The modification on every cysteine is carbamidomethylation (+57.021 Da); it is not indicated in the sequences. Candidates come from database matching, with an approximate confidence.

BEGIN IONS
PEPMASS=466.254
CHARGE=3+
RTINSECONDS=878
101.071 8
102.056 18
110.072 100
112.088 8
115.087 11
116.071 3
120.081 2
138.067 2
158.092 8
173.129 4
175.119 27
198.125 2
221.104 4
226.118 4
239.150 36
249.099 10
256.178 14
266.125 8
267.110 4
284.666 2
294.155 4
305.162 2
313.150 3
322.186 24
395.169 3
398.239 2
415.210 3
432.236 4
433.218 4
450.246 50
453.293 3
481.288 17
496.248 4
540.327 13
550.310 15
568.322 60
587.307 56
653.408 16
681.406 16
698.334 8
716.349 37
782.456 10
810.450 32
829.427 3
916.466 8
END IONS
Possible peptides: {"VRPQSIEHQFR": "99%"}
Mods: none | Molecular formula: C61H97N21O17 | Calculated mass: 1395.7371 Da | Backbone bonds with an ion: 8 of 10 | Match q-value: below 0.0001 | Measured neutral mass: 1395.740 Da
Identified fragments: 101.071 imm(Q) | 102.056 imm(E) | 110.072 imm(H) | 112.088 imm(R-NH3) | 120.081 imm(F) | 158.092 y1-NH3 | 175.119 y1 | 198.125 PQ-CO internal | 226.118 PQ internal | 239.150 b2-NH3 | 249.099 EH-H2O internal | 256.178 b2 | 266.125 HQ internal | 267.110 EH internal | 284.666 b5²⁺ | 294.155 y4²⁺ | 305.162 y2-NH3 | 313.150 PQS internal | 322.186 y2 | 395.169 EHQ internal | 432.236 y3-H2O | 433.218 y3-NH3 | 450.246 y3 | 453.293 a4 | 481.288 b4 | 540.327 a5 | 550.310 b5-H2O | 568.322 b5 | 587.307 y4 | 653.408 a6 | 681.406 b6 | 698.334 y5-H2O | 716.349 y5 | 782.456 a7 | 810.450 b7 | 829.427 y6 | 916.466 y7

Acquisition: Organism: Microbacterium sp. Recorded for this sample: strain: HG3. Digestion was done with trypsin. Which instrument? Q Exactive HF.